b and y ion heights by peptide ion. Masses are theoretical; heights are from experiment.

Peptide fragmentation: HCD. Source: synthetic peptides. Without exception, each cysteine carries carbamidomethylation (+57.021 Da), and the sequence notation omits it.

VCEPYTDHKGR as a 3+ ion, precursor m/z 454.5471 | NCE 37
• 175.119 → 20 = y(1)
• 232.140 → 36 = y(2)
• 249.151 → 36 = y(4)(2+)
• 260.106 → 24 = b(2)
• 306.664 → 6 = y(5)(2+)
• 357.188 → 18 = y(6)(2+)
• 360.235 → 36 = y(3)
• 389.149 → 3 = b(3)
• 438.720 → 22 = y(7)(2+)
• 487.246 → 57 = y(8)(2+)
• 497.294 → 100 = y(4)
• 612.321 → 37 = y(5)
• 631.783 → 2 = y(10)(2+)
• 713.369 → 67 = y(6)
• 876.432 → 47 = y(7)
• 973.485 → 58 = y(8)

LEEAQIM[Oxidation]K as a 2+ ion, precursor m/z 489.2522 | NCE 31
• 147.113 → 21 = y(1)
• 243.134 → 80 = b(2)
• 294.148 → 29 = y(2)
• 303.668 → 3 = y(5)(2+)
• 372.177 → 11 = b(3)
• 407.232 → 23 = y(3)
• 443.214 → 3 = b(4)
• 535.291 → 11 = y(4)
• 571.272 → 4 = b(5)
• 606.328 → 36 = y(5)
• 735.371 → 100 = y(6)
• 864.413 → 44 = y(7)

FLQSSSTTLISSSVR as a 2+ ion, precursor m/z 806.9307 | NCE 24
• 175.119 → 9 = y(1)
• 261.160 → 41 = b(2)
• 274.187 → 4 = y(2)
• 361.219 → 13 = y(3)
• 389.218 → 48 = b(3)
• 448.251 → 22 = y(4)
• 476.250 → 15 = b(4)
• 535.283 → 94 = y(5)
• 563.282 → 8 = b(5)
• 612.825 → 1 = y(12)(2+)
• 648.367 → 59 = y(6)
• 676.854 → 55 = y(13)(2+)
• 733.396 → 8 = y(14)(2+)
• 751.362 → 3 = b(7)
• 761.452 → 36 = y(7)
• 852.410 → 4 = b(8)
• 862.499 → 40 = y(8)
• 963.547 → 42 = y(9)
• 965.494 → 8 = b(9)
• 1050.579 → 62 = y(10)
• 1078.578 → 8 = b(10)
• 1137.611 → 50 = y(11)
• 1165.610 → 1 = b(11)
• 1224.643 → 100 = y(12)
• 1339.674 → 2 = b(13)
• 1352.702 → 34 = y(13)

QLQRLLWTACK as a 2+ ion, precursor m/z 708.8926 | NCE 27
• 147.113 → 32 = y(1)
• 242.150 → 6 = b(2)
• 307.143 → 100 = y(2)
• 378.181 → 50 = y(3)
• 469.782 → 5 = b(7)(2+)
• 479.228 → 64 = y(4)
• 520.306 → 9 = b(8)(2+)
• 526.310 → 7 = b(4)
• 555.825 → 4 = b(9)(2+)
• 588.321 → 6 = y(9)(2+)
• 635.840 → 9 = b(10)(2+)
• 639.394 → 9 = b(5)
• 644.863 → 7 = y(10)(2+)
• 665.308 → 55 = y(5)
• 752.478 → 61 = b(6)
• 778.392 → 14 = y(6)
• 891.476 → 7 = y(7)
• 938.557 → 57 = b(7)
• 1039.605 → 34 = b(8)
• 1047.577 → 5 = y(8)
• 1110.642 → 73 = b(9)
• 1175.635 → 10 = y(9)
• 1270.672 → 29 = b(10)
• 1288.719 → 10 = y(10)

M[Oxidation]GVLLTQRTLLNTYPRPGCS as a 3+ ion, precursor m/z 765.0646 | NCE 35
• 205.064 → 74 = b(2)
• 266.081 → 8 = y(2)
• 304.133 → 100 = b(3)
• 417.217 → 11 = b(4)
• 420.155 → 25 = y(4)
• 458.258 → 5 = b(8)(2+)
• 673.309 → 57 = y(6)
• 831.923 → 11 = y(14)(2+)
• 836.372 → 19 = y(7)
• 882.446 → 27 = y(15)(2+)
• 937.420 → 29 = y(8)
• 938.989 → 21 = y(16)(2+)
• 995.531 → 33 = y(17)(2+)
• 1051.463 → 19 = y(9)
• 1164.547 → 14 = y(10)
• 1277.631 → 9 = y(11)

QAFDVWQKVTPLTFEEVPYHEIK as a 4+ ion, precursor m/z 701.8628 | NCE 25
• 147.113 → 15 = y(1)
• 200.103 → 16 = b(2)
• 260.197 → 13 = y(2)
• 389.239 → 7 = y(3)
• 393.711 → 37 = y(6)(2+)
• 443.245 → 17 = y(7)(2+)
• 534.612 → 17 = y(13)(3+)
• 551.788 → 9 = b(9)(2+)
• 561.267 → 5 = b(5)
• 572.288 → 7 = y(9)(2+)
• 602.311 → 10 = b(10)(2+)
• 644.016 → 5 = y(16)(3+)
• 645.822 → 14 = y(10)(2+)
• 686.702 → 10 = y(17)(3+)
• 696.346 → 23 = y(11)(2+)
• 748.728 → 19 = y(18)(3+)
• 757.904 → 7 = b(13)(2+)
• 781.751 → 16 = y(19)(3+)
• 786.414 → 92 = y(6)
• 801.414 → 100 = y(13)(2+)
• 820.093 → 18 = y(20)(3+)
• 851.938 → 30 = y(14)(2+)
• 869.116 → 16 = y(21)(3+)
• 885.483 → 15 = y(7)
• 901.472 → 9 = y(15)(2+)
• 960.481 → 8 = b(16)(2+)
• 965.520 → 8 = y(16)(2+)
• 1014.525 → 12 = y(8)
• 1143.568 → 13 = y(9)
• 1290.636 → 10 = y(10)

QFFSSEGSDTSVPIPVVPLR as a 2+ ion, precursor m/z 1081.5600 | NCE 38
• 175.119 → 22 = y(1)
• 276.134 → 19 = b(2)
• 288.203 → 3 = y(2)
• 385.256 → 42 = y(3)
• 423.203 → 13 = b(3)
• 484.324 → 14 = y(4)
• 583.393 → 4 = y(5)
• 680.445 → 68 = y(6)
• 793.529 → 4 = y(7)
• 890.582 → 100 = y(8)
• 989.651 → 12 = y(9)
• 1076.683 → 13 = y(10)
• 1177.730 → 32 = y(11)
• 1292.757 → 11 = y(12)
• 1379.789 → 8 = y(13)
• 1436.811 → 24 = y(14)
• 1565.853 → 11 = y(15)
• 1652.885 → 10 = y(16)
• 1739.917 → 9 = y(17)